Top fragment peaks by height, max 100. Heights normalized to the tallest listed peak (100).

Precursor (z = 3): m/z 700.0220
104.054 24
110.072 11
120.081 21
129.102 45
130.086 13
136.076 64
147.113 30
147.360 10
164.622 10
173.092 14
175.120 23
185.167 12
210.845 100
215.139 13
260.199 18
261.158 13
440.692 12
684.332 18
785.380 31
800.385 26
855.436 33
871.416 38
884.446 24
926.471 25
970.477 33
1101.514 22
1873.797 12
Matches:
1) KAEEAGVDAVMLVTPYYNK (confident, 99%)
Modified residues: none | Mass error: -0.5 ppm | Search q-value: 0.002 | Organism: Bacillus subtilis | Measured neutral mass: 2097.044 Da | Order taken from the database: K1-D8, P15-Y17
Fragment annotation: 136.076: imm Y; 129.102: y1-H2O; 871.416: b9; 970.477: b10; 785.380: y6; 147.113: y1; 800.385: b8; 104.054: imm M; 884.446: y7; 1101.514: b11; 684.332: y5; 261.158: y2; 130.086: y1-NH3

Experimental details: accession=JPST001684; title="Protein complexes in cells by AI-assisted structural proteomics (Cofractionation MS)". Source species: Bacillus subtilis subsp. subtilis str. 168. Sample conditions: strain: 168. Protease: trypsin. The mass spectrometer used for acquisition was Q Exactive.